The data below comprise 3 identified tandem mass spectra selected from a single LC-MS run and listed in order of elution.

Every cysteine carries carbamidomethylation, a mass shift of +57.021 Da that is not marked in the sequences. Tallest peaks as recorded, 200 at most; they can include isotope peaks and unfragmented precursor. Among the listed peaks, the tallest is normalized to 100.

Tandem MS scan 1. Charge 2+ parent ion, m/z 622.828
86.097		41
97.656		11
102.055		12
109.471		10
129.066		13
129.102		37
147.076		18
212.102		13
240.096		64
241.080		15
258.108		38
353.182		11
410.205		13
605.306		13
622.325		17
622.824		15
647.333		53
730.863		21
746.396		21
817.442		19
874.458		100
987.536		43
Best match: EQLGAVK[GG]EEK
Confidence: 0.98
Bond coverage: 5 of 9
Protein's organism: Mus musculus
Measured neutral mass: 1243.641 Da
Fragment assignments:
86.10,imm(L/I)
102.06,a1+
129.07,internal GA
129.10,y1-H2O+
240.10,b2-H2O+
241.08,b2-NH3+
258.11,b2+
353.18,b3-H2O+
410.21,b4-H2O+
622.82,precursor++
647.33,y4+
746.40,y5+
817.44,y6+
874.46,y7+
987.54,y8+

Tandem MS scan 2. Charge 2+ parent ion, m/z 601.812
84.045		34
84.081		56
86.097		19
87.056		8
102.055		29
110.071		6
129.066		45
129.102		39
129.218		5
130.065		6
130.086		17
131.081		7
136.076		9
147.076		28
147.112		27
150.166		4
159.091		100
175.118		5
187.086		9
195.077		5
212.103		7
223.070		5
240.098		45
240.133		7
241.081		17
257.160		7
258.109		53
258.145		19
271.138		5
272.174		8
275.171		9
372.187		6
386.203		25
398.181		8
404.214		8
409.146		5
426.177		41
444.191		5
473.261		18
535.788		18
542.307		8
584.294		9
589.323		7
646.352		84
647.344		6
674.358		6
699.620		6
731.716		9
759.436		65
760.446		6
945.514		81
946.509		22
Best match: EQWLK[GG]EQK
Confidence: 0.99
Bond coverage: 6 of 7
Protein's organism: Mus musculus
Measured neutral mass: 1201.609 Da
Fragment assignments:
84.05,imm(E-H2O)
84.08,imm(K-NH3)
86.10,imm(L/I)
102.06,a1+
129.10,y1-H2O+
130.09,y1-NH3+
147.11,y1+
159.09,imm(W)
240.10,b2-H2O+
241.08,b2-NH3+
257.16,y2-H2O+
258.11,b2+
258.15,y2-NH3+
275.17,y2+
372.19,internal K[GG]E
386.20,y3-H2O+
404.21,y3+
426.18,b3-H2O+
444.19,b3+
473.26,y6++
542.31,internal WLK[GG]
646.35,y4+
759.44,y5+
760.45,y5+ iso1
945.51,y6+

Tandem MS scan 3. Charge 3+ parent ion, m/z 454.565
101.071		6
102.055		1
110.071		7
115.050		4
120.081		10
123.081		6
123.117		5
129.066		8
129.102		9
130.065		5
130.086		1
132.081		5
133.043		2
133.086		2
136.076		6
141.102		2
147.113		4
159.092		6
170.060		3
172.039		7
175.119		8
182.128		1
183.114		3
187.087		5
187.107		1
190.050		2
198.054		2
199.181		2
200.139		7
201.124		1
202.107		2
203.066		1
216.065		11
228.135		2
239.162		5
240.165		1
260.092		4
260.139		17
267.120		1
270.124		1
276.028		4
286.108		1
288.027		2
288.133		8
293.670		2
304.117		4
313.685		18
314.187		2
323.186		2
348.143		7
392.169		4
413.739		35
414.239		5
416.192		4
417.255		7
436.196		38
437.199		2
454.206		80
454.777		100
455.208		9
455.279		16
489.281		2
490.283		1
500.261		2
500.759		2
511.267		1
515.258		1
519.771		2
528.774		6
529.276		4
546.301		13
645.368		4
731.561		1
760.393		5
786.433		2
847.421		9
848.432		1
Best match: TWQVSDVEK[GG]R
Confidence: 0.99
Bond coverage: 8 of 9
Protein's organism: Mus musculus
Measured neutral mass: 1360.673 Da
Fragment assignments:
101.07,imm(Q)
102.06,imm(E)
159.09,imm(W)
175.12,y1+
260.14,a2+
270.12,b2-H2O+
288.13,b2+
323.19,y4++
416.19,b3+
417.26,y2+
515.26,b4+
528.77,y8-H2O++
529.28,y8-H2O++ iso1
546.30,y3+
645.37,y4+
760.39,y5+
847.42,y6+
848.43,y6+ iso1

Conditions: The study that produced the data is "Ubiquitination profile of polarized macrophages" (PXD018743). The analysed material came from Mus musculus. Urea lysis, DTT reduction, iodoacetamide alkylation, trypsin digestion, C18 desalting, K-ε-GG antibody enrichment (PTMScan); nanoLC on 30 cm C18 column, Q Exactive Plus data-dependent top 10, positive mode. Recorded for this sample: material: macrophages; treatment: vehicle (PBS); extract: K-ε-GG ubiquitin remnant peptide enrichment. Peptides were produced with trypsin as the protease. Note that fragmentation was by HCD.